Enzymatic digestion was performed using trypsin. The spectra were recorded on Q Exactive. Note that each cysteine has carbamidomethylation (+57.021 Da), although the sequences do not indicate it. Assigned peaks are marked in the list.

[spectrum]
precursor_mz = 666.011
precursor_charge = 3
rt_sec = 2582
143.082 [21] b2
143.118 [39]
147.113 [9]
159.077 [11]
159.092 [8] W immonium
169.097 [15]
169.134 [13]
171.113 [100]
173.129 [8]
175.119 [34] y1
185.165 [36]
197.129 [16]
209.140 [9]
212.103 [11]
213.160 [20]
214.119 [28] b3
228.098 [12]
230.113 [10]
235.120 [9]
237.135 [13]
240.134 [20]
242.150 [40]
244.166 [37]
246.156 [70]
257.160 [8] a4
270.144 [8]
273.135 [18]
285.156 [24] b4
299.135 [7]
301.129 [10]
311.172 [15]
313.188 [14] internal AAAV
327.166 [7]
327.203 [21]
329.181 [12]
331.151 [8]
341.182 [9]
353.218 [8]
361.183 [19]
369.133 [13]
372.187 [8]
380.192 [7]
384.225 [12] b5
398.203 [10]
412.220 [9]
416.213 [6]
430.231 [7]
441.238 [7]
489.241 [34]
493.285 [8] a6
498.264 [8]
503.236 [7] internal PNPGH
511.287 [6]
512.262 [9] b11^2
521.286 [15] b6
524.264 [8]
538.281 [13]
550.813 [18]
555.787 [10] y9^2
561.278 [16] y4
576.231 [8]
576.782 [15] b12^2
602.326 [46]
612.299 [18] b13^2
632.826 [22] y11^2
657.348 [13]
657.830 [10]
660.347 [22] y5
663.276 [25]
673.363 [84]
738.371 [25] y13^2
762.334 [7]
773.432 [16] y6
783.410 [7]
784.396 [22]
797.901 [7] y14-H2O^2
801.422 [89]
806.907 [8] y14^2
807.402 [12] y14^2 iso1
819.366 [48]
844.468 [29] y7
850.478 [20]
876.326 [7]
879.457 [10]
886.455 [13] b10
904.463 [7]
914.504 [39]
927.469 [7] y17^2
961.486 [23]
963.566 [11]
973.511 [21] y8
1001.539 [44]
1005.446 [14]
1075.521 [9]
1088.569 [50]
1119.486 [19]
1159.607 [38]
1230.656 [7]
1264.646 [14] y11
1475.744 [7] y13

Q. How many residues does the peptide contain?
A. 19 residues.

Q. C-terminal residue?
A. R, that is, arginine.

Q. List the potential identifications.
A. AAAAVHPNPGHEALVAWER
Match confidence: 0.99
Probably mixed in: VAASSLQALQDAR [z=2] - b2 171.113, b3 242.150, y2 246.156, b4 329.181, y3 361.183, b5 416.213, y4 489.241, y5 602.326, y6 673.363, y7 801.422, y8 914.504, y9 1001.539, y10 1088.569, y11 1159.607